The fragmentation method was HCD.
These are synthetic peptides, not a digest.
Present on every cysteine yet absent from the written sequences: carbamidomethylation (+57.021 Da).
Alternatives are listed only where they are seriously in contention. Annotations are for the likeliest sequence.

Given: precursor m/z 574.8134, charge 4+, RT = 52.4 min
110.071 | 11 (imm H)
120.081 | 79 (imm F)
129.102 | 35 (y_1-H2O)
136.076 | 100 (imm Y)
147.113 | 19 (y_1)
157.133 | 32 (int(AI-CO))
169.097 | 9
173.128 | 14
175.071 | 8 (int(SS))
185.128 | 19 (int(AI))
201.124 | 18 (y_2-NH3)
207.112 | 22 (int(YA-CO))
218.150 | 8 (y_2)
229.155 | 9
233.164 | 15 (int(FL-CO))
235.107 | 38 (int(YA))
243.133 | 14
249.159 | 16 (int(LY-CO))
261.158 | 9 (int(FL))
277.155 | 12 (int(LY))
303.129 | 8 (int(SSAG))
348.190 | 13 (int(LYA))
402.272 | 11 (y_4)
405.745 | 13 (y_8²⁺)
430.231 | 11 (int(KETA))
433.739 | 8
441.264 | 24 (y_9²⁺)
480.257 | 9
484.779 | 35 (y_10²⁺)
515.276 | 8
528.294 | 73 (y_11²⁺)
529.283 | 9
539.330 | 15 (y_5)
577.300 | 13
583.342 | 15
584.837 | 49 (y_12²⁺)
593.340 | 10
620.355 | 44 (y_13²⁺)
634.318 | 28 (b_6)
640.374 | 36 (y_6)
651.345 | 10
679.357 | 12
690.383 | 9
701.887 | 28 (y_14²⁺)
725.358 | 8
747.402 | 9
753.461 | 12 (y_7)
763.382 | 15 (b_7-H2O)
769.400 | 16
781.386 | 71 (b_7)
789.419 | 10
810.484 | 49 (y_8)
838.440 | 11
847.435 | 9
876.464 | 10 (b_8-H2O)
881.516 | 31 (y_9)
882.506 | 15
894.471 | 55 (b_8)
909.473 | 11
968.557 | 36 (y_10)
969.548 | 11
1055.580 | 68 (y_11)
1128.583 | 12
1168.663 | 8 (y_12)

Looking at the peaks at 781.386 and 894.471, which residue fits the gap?
The observed gap, 113.085, agrees with the residue mass of leucine or isoleucine (L/I), 113.084.

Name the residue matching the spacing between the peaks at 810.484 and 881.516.
Peak-to-peak difference 71.032; matches alanine (A), residue mass 71.037.

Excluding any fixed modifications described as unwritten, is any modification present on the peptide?
None to report.

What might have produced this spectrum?
GFKETAFLYAISSAGLTHALAK
Probability: 0.99

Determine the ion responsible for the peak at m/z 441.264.
At m/z 441.264 the ion is y_9²⁺, which denotes the last 9 residues (AGLTHALAK), charge 2+.

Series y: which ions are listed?
y1, y2, y4, y5, y6, y7, y8, y9, y10, y11, y12, y13 and y14.

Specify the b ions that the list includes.
b6, b7 and b8.